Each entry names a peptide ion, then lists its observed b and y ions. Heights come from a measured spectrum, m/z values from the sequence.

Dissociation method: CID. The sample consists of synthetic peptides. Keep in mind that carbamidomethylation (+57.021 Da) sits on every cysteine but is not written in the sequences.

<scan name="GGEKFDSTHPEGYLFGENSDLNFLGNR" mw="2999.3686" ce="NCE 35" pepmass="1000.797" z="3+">
<Mz>289.1619 346.1833 372.1878 459.2674 480.2145 519.2562 575.2860 593.2622 606.3358 621.7729 634.2831 668.3180 703.3046 720.3787 721.3151 741.8522 759.8466 798.3943 822.3629 833.4628 861.8915 879.9259 908.4366 926.4128 948.4897 959.4218 972.9579 983.4343 1021.4843 1026.9503 1035.5217 1056.4745 1084.4637 1090.0138 1140.5376 1149.5647 1184.0536 1185.5171 1198.0273 1241.5671 1242.5386 1271.5615 1278.6073 1315.1013 1328.1035 1335.6288 1356.6143 1379.1488 1405.6019 1413.6357 1482.6971 1518.6859 1595.7812 1665.7544 1722.7759 1758.8446 1815.8661 1851.8184</Mz>
<i>1 15 3 16 3 7 2 11 19 6 19 3 26 32 15 8 44 5 8 100 15 3 5 40 27 87 3 38 71 12 33 1 40 15 14 45 41 28 19 24 15 25 17 49 40 70 7 4 11 11 43 11 14 4 2 3 7 2</i>
<ann>"y(2)" "y(3)" "b(4)" "y(4)" "b(9)(2+)" "b(5)" "y(10)(2+)" "b(11)(2+)" "y(5)" "b(12)(2+)" "b(6)" "y(12)(2+)" "b(13)(2+)" "y(6)" "b(7)" "y(13)(2+)" "b(14)(2+)" "y(14)(2+)" "b(8)" "y(7)" "b(16)(2+)" "y(15)(2+)" "y(16)(2+)" "b(17)(2+)" "y(8)" "b(9)" "y(17)(2+)" "b(18)(2+)" "y(18)(2+)" "b(19)(2+)" "y(9)" "b(10)" "b(20)(2+)" "y(19)(2+)" "y(20)(2+)" "y(10)" "y(21)(2+)" "b(11)" "b(22)(2+)" "y(22)(2+)" "b(12)" "b(23)(2+)" "y(11)" "y(23)(2+)" "b(24)(2+)" "y(12)" "b(25)(2+)" "y(24)(2+)" "b(13)" "b(26)(2+)" "y(13)" "b(14)" "y(14)" "b(15)" "b(16)" "y(15)" "y(16)" "b(17)"</ann>
</scan>

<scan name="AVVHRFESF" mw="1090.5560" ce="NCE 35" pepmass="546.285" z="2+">
<Mz>166.0863 171.1128 253.1183 270.1812 355.7085 407.2401 411.6983 420.2298 461.2325 463.7458 510.7667 529.2293 563.3412 685.3304 710.4097 822.3893 839.4523 921.4577 926.4843</Mz>
<i>4 6 10 3 2 8 38 35 100 38 8 4 9 26 6 37 14 22 2</i>
<ann>"y(1)" "b(2)" "y(2)" "b(3)" "b(6)(2+)" "b(4)" "y(6)(2+)" "b(7)(2+)" "y(7)(2+)" "b(8)(2+)" "y(8)(2+)" "y(4)" "b(5)" "y(5)" "b(6)" "y(6)" "b(7)" "y(7)" "b(8)"</ann>
</scan>

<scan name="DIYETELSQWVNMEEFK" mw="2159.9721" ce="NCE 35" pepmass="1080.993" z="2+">
<Mz>392.1816 423.2238 521.2242 552.2664 622.2719 683.3069 705.8397 751.3145 797.3498 820.8849 864.3986 885.4062 896.4182 951.4305 966.9379 1023.4799 1210.5562 1265.5685 1297.5881 1364.6368 1410.6722 1478.6798 1539.7148 1609.7203 1640.7625 1738.7629 1769.8051 1867.8054</Mz>
<i>1 8 3 21 4 22 1 16 100 5 32 3 40 28 9 2 34 40 66 66 24 9 7 31 9 22 2 12</i>
<ann>"b(3)" "y(3)" "b(4)" "y(4)" "b(5)" "y(5)" "y(11)(2+)" "b(6)" "y(6)" "y(13)(2+)" "b(7)" "y(14)(2+)" "y(7)" "b(8)" "y(15)(2+)" "y(16)(2+)" "y(9)" "b(10)" "y(10)" "b(11)" "y(11)" "b(12)" "y(12)" "b(13)" "y(13)" "b(14)" "y(14)" "b(15)"</ann>
</scan>